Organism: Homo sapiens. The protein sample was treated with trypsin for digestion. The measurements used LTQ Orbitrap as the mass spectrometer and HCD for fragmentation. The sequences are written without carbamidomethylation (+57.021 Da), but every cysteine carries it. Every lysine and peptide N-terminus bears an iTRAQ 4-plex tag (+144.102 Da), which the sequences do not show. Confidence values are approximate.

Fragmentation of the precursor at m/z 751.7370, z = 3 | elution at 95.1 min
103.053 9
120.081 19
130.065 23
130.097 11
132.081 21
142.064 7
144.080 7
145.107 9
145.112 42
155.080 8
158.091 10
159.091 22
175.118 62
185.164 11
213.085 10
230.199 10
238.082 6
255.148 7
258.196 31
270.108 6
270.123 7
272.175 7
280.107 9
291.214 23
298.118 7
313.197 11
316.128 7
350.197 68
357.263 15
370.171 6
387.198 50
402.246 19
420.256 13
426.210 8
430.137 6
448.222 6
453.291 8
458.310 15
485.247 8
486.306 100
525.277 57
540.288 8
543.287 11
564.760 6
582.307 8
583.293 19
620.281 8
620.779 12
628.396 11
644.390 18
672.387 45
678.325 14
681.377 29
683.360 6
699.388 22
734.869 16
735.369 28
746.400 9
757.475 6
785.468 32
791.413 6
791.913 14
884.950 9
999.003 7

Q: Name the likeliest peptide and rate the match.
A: LVEWIIVQCGPDVGRPDR, 99%

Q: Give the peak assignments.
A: 175.118 [y1], 387.198 [y3], 699.388 [y6], 350.197 [y6++], 564.760 [y10++], 678.325 [y12++], 734.869 [y13++], 791.413 [y14++], 258.196 [b1], 357.263 [b2], 486.306 [b3], 672.387 [b4], 785.468 [b5], 158.091 [y1-NH3], 370.171 [y3-NH3], 582.307 [y5-H2O], 583.293 [y5-NH3], 681.377 [y6-H2O], 620.281 [y11-NH3++], 230.199 [a1], 458.310 [a3], 644.390 [a4], 757.475 [a5], 155.080 [int GP], 213.085 [int PD], 270.108 [int GPD], 298.118 [int EW-H2O], 313.197 [int VGR], 316.128 [int EW], 426.210 [int GRPD], 430.137 [int CGPD], 525.277 [int PDVGR], 159.091 [Imm-W], 620.779 [y11-NH3++ M+1], 735.369 [y13++ M+1]